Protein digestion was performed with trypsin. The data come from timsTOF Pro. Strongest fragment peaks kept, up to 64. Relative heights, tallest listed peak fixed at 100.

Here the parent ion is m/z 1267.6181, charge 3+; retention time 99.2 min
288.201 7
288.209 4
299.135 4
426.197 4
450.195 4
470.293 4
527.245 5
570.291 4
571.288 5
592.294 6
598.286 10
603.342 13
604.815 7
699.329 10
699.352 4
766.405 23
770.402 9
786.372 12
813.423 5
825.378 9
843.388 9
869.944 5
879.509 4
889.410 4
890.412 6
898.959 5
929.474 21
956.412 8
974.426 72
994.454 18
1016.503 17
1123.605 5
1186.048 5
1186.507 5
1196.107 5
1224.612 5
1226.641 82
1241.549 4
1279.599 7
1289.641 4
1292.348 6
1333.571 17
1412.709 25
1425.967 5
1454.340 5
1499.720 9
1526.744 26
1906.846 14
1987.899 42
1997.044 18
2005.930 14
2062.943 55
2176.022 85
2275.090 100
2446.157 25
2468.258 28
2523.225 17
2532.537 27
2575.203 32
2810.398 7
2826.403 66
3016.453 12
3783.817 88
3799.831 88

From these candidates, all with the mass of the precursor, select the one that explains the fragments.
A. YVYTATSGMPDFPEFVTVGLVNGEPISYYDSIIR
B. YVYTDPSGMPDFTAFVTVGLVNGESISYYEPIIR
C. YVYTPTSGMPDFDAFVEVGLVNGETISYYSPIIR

Option A, YVYTATSGMPDFPEFVTVGLVNGEPISYYDSIIR.

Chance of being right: 99%
Fragment annotation: y2 at 288.201 | y5 at 603.342 | y6 at 766.405 | y7 at 929.474 | y8 at 1016.503 | y10 at 1226.641 | y12 at 1412.709 | y13 at 1526.744 | y15 2+ at 869.944 | y22 at 2468.258 | b3 at 426.197 | b4 at 527.245 | b5 at 598.286 | b6 at 699.329 | b7 at 786.372 | b8 at 843.388 | b9 at 974.426 | b11 at 1186.507 | b12 at 1333.571 | b17 at 1906.846 | b18 at 2005.930 | b19 at 2062.943 | b20 at 2176.022 | b21 at 2275.090 | b23 at 2446.157 | b24 at 2575.203 | y10-H2O 2+ at 604.815 | y25-NH3 at 2810.398 | y27-NH3 2+ at 1499.720 | b8-H2O at 825.378 | b9-H2O at 956.412 | b18-H2O at 1987.899 | a5 at 570.291